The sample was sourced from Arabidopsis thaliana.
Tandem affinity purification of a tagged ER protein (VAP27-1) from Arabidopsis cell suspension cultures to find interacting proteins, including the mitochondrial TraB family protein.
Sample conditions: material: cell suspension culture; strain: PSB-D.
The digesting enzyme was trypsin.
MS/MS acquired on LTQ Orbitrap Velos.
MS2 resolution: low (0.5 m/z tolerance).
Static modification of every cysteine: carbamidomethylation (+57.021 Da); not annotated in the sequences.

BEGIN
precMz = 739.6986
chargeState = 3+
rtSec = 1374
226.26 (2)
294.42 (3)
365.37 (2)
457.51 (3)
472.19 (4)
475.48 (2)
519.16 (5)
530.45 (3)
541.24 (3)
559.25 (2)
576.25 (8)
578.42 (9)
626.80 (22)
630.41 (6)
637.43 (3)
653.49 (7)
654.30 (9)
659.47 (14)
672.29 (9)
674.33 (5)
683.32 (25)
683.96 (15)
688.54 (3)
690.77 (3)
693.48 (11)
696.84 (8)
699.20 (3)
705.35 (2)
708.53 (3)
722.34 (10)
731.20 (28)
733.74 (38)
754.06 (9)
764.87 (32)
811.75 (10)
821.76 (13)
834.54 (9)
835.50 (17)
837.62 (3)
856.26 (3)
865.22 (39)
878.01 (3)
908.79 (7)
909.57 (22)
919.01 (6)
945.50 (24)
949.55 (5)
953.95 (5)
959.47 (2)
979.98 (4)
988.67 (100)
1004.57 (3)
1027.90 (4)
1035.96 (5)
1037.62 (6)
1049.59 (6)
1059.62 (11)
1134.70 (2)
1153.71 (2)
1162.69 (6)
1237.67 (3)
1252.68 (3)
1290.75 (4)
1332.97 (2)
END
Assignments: 294.42 is y2+; 365.37 is y3+; 578.42 is y5+; 693.48 is y6+; 909.57 is y8+; 1037.62 is y9+; 1252.68 is y11+; 626.80 is y11++; 683.32 is y12++; 764.87 is y13++; 821.76 is y14++; 865.22 is y15++; 988.67 is y17++; 659.47 is y17+++; 576.25 is b5+; 705.35 is b12++; 472.19 is b4-NH3+; 559.25 is b5-NH3+; 672.29 is b6-NH3+; 834.54 is b7-H2O+; 835.50 is b7-NH3+; 1049.59 is b9-NH3+; 1162.69 is b10-H2O+; 1290.75 is b11-H2O+; 754.06 is b13-H2O++; 811.75 is b14-H2O++; 696.84 is b12-H2O++ or b12-NH3++; 733.74 is parent-H2O+++
Best candidate: QISCSLYLTNKTDN[+0.9840]NVAFK
Certainty: 0.85
Runners-up: QISCSLYLTNKTDNN[+0.9840]VAFK, probability 0.10
Modified residues: deamidation on N14 | Molecular formula: C96H153N25O33S | Monoisotopic mass: 2216.0783 Da | Explained intensity: 68% | Bond coverage: 13 of 18 | Neutral mass: 2216.074 Da | Stretches of unproven order: Q1-I2, S3-C4, T9-N10, N15-V16, F18-K19